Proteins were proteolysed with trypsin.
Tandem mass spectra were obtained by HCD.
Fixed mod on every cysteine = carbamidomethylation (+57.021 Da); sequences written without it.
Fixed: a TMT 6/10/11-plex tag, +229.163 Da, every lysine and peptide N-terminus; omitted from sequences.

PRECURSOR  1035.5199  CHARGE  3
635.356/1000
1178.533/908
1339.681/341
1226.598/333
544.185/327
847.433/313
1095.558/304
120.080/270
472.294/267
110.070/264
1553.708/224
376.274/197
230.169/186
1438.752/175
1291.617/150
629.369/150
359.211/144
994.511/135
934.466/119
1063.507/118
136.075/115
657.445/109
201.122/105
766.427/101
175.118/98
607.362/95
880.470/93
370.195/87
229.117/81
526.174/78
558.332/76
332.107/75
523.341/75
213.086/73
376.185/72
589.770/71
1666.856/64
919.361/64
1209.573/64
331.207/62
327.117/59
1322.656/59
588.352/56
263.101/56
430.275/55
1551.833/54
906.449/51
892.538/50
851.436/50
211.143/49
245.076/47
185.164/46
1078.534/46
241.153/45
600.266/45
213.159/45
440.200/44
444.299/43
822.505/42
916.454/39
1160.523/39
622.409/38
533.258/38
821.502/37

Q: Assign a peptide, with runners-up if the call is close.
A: ELYPDSEDIFDIVLMTNNHAQVGVR
Certainty: very high, 99%
Other candidates: n/a

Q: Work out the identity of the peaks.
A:
175.118: y1
331.207: y3
430.275: y4
558.332: y5
629.369: y6
766.427: y7
880.470: y8
994.511: y9
1095.558: y10
1226.598: y11
1339.681: y12
1438.752: y13
1551.833: y14
1666.856: y15
359.211: b1
472.294: b2
635.356: b3
847.433: b5
934.466: b6
1063.507: b7
1178.533: b8
1291.617: b9
1553.708: b11
1078.534: y10-NH3
1209.573: y11-NH3
1322.656: y12-NH3
916.454: b6-H2O
1160.523: b8-H2O
444.299: a2
607.362: a3
185.164: int IV-CO
201.122: int DI-CO
213.086: int PD
213.159: int IV
229.117: int DI
245.076: int ED
263.101: int FD
332.107: int DSE
376.185: int DIF
544.185: int PDSED
110.070: immonium H
120.080: immonium F
136.075: immonium Y
230.169: whole tag